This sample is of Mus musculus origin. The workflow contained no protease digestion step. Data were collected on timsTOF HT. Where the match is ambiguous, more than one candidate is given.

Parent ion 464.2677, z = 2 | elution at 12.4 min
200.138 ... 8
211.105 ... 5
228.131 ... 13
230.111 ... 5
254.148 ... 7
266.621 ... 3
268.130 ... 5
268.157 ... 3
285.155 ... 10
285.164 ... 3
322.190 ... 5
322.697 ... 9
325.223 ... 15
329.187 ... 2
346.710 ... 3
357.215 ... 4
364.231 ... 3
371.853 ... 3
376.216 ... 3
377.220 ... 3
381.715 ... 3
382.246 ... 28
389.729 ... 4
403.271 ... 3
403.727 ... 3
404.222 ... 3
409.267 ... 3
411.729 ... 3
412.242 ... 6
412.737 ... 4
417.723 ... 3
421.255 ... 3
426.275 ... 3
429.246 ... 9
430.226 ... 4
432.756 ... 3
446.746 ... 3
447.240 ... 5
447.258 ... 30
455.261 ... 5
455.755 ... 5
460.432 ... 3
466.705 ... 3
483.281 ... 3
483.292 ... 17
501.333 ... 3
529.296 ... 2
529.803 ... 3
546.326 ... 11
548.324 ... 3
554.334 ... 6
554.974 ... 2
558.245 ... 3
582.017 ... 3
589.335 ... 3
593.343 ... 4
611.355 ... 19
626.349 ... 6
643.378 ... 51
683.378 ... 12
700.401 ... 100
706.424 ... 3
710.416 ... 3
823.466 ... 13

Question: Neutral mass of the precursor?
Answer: By the relation M = (m/z − 1.00728) × 2, M is 926.521 Da.

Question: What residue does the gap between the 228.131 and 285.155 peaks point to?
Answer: The gap comes to 57.024. The residue that fits is glycine (G), residue mass 57.021.

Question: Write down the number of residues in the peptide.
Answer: 9 residues long.

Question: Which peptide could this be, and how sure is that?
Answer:
1. NLGPVKTQA | very high

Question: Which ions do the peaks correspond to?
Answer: a2 200.138, b2-NH3 211.105, b2 228.131, internal-GPV 254.148, b3-NH3 268.130, b3 285.155, y6^2+ 322.190, internal-PVK 325.223, b7-H2O^2+ 346.710, internal-GPVK 382.246, y4-H2O 429.246, y4-NH3 430.226, y4 447.258, p-H2O^2+ 455.261, p-NH3^2+ 455.755, y5-NH3 529.296, y5 546.326, internal-PVKTQ 554.334, y6-NH3 626.349, y6 643.378, y7-NH3 683.378, y7 700.401, b7 710.416

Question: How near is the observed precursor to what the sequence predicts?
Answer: Using the theoretical m/z of 464.2665, one obtains an error of +2.5 ppm.

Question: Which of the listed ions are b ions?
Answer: b2, b3 and b7.

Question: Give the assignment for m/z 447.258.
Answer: That's y4 at m/z 447.258, in other words the last 4 residues (KTQA), charge 1+.